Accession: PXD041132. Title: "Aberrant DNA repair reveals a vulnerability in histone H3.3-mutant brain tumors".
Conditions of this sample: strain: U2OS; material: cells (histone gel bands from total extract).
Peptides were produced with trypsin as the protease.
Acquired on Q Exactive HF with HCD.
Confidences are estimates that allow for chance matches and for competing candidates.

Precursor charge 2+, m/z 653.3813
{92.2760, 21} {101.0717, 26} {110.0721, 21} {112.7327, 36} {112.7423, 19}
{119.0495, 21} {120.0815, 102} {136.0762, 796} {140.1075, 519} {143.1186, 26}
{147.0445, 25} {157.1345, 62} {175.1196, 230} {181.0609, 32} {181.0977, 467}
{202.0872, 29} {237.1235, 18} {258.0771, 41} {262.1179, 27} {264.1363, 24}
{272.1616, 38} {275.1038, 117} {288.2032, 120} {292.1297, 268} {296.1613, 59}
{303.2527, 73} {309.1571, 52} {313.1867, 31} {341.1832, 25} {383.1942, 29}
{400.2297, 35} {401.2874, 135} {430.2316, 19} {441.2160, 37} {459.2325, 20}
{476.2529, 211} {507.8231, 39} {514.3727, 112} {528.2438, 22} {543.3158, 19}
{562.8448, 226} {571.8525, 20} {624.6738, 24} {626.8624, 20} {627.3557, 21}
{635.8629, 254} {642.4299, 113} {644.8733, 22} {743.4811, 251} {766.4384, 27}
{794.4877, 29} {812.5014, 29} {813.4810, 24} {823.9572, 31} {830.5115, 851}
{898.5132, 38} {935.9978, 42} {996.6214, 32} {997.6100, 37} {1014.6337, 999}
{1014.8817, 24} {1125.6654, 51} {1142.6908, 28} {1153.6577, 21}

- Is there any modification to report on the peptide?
  Yes, the peptide is modified: propionylation on K3.

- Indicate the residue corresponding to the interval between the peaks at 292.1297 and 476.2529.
  The step is 184.1232; lysine (K) with propionylation has residue mass 184.1212 and matches it.

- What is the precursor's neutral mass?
  Taking the proton mass 1.00728 off the m/z and then multiplying by 2 gives 1304.748 Da.

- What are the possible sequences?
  {"YQK(+56.03)STQLLLR": "90%"}

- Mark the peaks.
  101.0717 = Q immonium | 136.0762 = Y immonium | 175.1196 = y_1 | 264.1363 = a_2 | 272.1616 = internal-K(+56.03)S | 275.1038 = b_2-17 | 288.2032 = y_2 | 292.1297 = b_2 | 313.1867 = internal-QK(+56.03) | 401.2874 = y_3 | 430.2316 = internal-STQL | 476.2529 = b_3 | 507.8231 = y_8(2+) | 514.3727 = y_4 | 562.8448 = y_9-18(2+) | 571.8525 = y_9(2+) | 642.4299 = y_5 | 644.8733 = p-17(2+) | 743.4811 = y_6 | 812.5014 = y_7-18 | 813.4810 = y_7-17 | 830.5115 = y_7 | 996.6214 = y_8-18 | 997.6100 = y_8-17 | 1014.6337 = y_8 | 1125.6654 = y_9-17 | 1142.6908 = y_9